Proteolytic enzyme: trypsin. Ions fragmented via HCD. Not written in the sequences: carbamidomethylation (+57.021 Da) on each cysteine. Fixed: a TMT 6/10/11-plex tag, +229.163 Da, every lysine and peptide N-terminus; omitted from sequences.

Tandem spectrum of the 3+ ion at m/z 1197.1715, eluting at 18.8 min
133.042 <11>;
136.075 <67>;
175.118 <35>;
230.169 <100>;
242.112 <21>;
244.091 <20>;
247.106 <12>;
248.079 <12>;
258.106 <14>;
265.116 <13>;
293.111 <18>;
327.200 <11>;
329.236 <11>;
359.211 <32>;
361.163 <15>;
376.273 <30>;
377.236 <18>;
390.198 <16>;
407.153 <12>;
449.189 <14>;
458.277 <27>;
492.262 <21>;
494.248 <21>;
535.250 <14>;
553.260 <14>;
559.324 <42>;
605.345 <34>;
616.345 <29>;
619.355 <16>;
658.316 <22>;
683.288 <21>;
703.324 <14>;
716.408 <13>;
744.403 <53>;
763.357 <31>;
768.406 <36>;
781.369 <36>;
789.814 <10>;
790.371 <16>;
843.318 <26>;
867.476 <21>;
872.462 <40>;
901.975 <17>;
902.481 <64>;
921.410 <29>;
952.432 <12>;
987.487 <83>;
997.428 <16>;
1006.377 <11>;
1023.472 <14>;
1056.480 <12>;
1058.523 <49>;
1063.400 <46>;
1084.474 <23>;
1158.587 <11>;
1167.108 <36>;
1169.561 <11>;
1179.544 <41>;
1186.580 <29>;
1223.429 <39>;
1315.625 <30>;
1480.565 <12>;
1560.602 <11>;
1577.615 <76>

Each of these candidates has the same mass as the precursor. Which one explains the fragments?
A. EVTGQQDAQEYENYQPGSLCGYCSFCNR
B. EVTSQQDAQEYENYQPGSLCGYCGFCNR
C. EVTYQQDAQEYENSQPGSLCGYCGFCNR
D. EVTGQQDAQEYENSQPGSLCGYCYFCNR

Result: A, EVTGQQDAQEYENYQPGSLCGYCSFCNR.

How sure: 99%
Ions assigned: 175.12 y1, 449.19 y3, 683.29 y5, 843.32 y6, 1006.38 y7, 1063.40 y8, 1223.43 y9, 1480.57 y12, 1577.62 y13, 359.21 b1, 458.28 b2, 559.32 b3, 616.35 b4, 744.40 b5, 872.46 b6, 987.49 b7, 1058.52 b8, 1186.58 b9, 1315.63 b10, 1560.60 y13-17, 1169.56 b9-17, 716.41 a5, 1158.59 a9, 242.11 int PGS, 244.09 int QD, 258.11 int QE, 265.12 int EY-28, 293.11 int EY, 407.15 int YEN, 133.04 imm. C(cam), 136.08 imm. Y, 230.17 whole tag